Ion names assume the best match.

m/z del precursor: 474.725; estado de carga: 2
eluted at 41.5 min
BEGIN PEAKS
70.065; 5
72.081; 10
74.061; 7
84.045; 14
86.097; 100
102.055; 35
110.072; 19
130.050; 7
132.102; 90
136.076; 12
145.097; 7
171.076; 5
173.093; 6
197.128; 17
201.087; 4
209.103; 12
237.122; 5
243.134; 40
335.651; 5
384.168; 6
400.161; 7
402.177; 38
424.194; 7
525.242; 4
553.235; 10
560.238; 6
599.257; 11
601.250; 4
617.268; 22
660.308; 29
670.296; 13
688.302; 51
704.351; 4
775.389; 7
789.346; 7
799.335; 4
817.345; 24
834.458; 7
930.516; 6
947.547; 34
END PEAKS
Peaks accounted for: 132.102 (y1) | 424.194 (y8++) | 402.177 (b3) | 560.238 (b5) | 617.268 (b6) | 688.302 (b7) | 817.345 (b8) | 243.134 (y2-H2O) | 384.168 (b3-H2O) | 599.257 (b6-H2O) | 670.296 (b7-H2O) | 335.651 (b7-H2O++) | 799.335 (b8-H2O) | 74.061 (a1) | 237.122 (a2) | 660.308 (a7) | 789.346 (a8) | 173.093 (int AE-CO) | 201.087 (int AE) | 209.103 (int HA) | 84.045 (imm E-H2O) | 86.097 (imm L/I) | 102.055 (imm E) | 110.072 (imm H) | 136.076 (imm Y)
Interpretation: TYHASGAEL
Match probability: 0.99
Modifications: none; Chemical formula: C41H61N11O15; Theoretical neutral mass: 947.4349 Da; Backbone bonds with an ion: 6 of 8; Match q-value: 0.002; Protein's organism: Homo sapiens

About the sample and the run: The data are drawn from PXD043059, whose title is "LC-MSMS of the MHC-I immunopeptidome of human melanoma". The sample comes from Homo sapiens. Protease treatment was omitted before the peptides were measured. Measured on orbitrap.